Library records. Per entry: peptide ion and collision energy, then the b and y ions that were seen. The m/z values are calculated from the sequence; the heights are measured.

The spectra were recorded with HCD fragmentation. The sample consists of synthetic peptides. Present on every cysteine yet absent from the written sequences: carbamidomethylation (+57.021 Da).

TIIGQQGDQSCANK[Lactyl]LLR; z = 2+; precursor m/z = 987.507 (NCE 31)
175.119	999	y1
215.139	641	b2
288.203	419	y2
328.223	70	b3
385.245	34	b4
401.287	186	y3
513.303	27	b5
601.403	98	y4
715.446	246	y5
786.483	173	y6
843.909	154	b15++
941.469	30	b9
946.514	66	y7
1259.568	28	b12
1276.631	27	y10
1333.653	224	y11
1373.611	20	b13

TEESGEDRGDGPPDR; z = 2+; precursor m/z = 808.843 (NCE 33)
175.119	955	y1
231.098	515	b2
360.140	231	b3
961.386	999	b9
1076.413	936	b10
1230.487	458	b12

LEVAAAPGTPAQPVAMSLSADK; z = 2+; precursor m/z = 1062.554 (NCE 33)
147.113	116	y1
243.134	269	b2
342.202	444	b3
413.239	999	b4
484.277	58	b5
709.388	349	b8
751.365	102	y7
810.436	87	b9
1018.524	78	y10
1106.584	96	b12
1373.742	104	b15
1569.794	137	y16

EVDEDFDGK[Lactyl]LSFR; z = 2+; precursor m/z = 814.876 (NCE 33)
175.119	858	y1
229.118	340	b2
322.187	257	y2
344.145	143	b3
409.219	999	y3
522.303	531	y4
588.215	134	b5

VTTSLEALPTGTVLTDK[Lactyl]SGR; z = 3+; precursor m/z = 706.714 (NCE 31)
175.119	260	y1
201.123	498	b2
232.140	172	y2
302.171	55	b3
317.661	26	y5++
319.172	214	y3
368.185	79	y6++
389.203	104	b4
424.727	102	y7++
519.289	352	y4
603.820	18	y11++
631.330	92	b6
634.315	565	y5
652.346	262	y12++
702.367	370	b7
708.888	69	y13++
735.363	908	y6
744.407	55	y14++
815.451	328	b8
848.447	999	y7
900.485	41	b17++
908.986	19	y17++
912.504	12	b9
947.516	158	y8
1048.563	52	y9
1070.573	16	b11
1105.585	145	y10
1171.620	12	b12
1206.632	61	y11
1270.689	5	b13
1303.685	274	y12
1416.769	12	y13

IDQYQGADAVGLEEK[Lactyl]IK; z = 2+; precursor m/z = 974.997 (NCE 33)
147.113	101	y1
229.118	205	b2
260.197	115	y2
357.177	861	b3
460.313	285	y3
520.240	240	b4
589.356	279	y4
648.299	43	b5
705.320	44	b6
718.398	300	y5
831.482	104	y6
888.504	999	y7
962.421	22	b9
987.572	296	y8
1058.609	384	y9
1173.636	404	y10
1244.673	196	y11
1301.695	855	y12
1429.753	176	y13
1592.817	108	y14

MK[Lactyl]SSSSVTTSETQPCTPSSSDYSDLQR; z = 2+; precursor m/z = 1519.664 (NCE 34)
175.119	133	y1
303.178	96	y2
332.164	371	b2
416.262	588	y3
419.196	241	b3
506.228	50	b4
531.289	101	y4
593.260	54	b5
618.321	120	y5
779.360	53	b7
781.384	496	y6
880.408	52	b8
896.411	77	y7
983.443	132	y8
1070.475	126	y9
1254.560	999	y11
1355.607	165	y12

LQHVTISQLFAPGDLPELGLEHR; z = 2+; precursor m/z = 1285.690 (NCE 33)
175.119	143	y1
242.150	33	b2
312.178	297	y2
379.209	904	b3
441.220	37	y3
478.277	416	b4
579.325	284	b5
611.326	113	y5
692.409	159	b6
724.410	152	y6
779.441	130	b7
907.500	164	b8
950.505	296	y8
1020.584	200	b9
1063.589	822	y9
1065.583	50	b20++
1165.119	34	y21++
1167.652	150	b10
1178.616	61	y10
1235.638	64	y11
1238.689	179	b11
1332.691	999	y12
1403.728	350	y13
1507.790	59	b14
1550.796	338	y14
1663.880	179	y15
1791.939	71	y16
1878.971	262	y17
1992.055	61	y18

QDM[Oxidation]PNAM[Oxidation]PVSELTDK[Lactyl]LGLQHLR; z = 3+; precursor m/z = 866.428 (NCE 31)
175.119	604	y1
244.093	721	b2
288.203	328	y2
362.217	22	y6++
391.128	412	b3
425.262	513	y3
518.817	119	y8++
553.320	467	y4
576.330	196	y9++
626.854	159	y10++
666.405	217	y5
673.261	129	b6
683.396	52	y11++
723.426	999	y6
791.433	48	y13++
820.296	138	b7
836.510	632	y7
889.494	566	y15++
963.012	143	y16++
966.440	15	b17++
998.530	240	y17++
1016.418	22	b9
1036.626	229	y8
1104.078	519	y19++
1151.653	258	y9
1252.701	523	y10
1365.785	183	y11
1494.828	80	y12
1581.859	130	y13
1777.981	140	y15

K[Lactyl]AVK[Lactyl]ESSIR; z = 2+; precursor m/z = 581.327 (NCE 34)
175.119	122	y1
272.160	407	b2
288.203	14	y2
371.229	350	b3
396.217	76	y6++
445.751	15	y7++
700.388	22	b5
791.426	999	y6
890.494	251	y7
961.531	134	y8

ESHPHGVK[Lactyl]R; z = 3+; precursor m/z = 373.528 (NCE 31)
175.119	999	y1
188.121	11	y2++
217.082	16	b2
237.655	31	y3++
266.166	98	y4++
294.630	69	b5++
334.696	567	y5++
354.141	47	b3
375.235	349	y2
383.222	922	y6++
451.751	78	y7++
472.733	15	b8++
474.303	153	y3
495.267	102	y8++
531.325	756	y4
588.253	24	b5
668.384	172	y5
765.437	190	y6

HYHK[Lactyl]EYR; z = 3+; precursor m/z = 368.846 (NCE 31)
175.119	477	y1
219.598	600	b3++
301.130	623	b2
319.656	308	b4++
334.174	387	y4++
338.182	973	y2
384.177	173	b5++
402.704	474	y5++
438.188	269	b3
465.709	45	b6++
467.225	999	y3
484.235	431	y6++
638.305	33	b4
667.341	878	y4
767.347	27	b5
804.400	41	y5

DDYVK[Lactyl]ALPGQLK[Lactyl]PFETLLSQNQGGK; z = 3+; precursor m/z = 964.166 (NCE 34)
147.113	168	y1
204.134	49	y2
231.061	79	b2
261.156	199	y3
389.214	104	y4
394.124	533	b3
493.193	183	b4
503.257	241	y5
631.316	161	y6
693.309	149	b5
718.348	778	y7
764.346	396	b6
831.432	467	y8
877.430	113	b7
944.516	179	y9
1007.534	98	y18++
1045.564	237	y10
1174.606	123	y11
1321.675	78	y12
1418.727	999	y13
1618.844	143	y14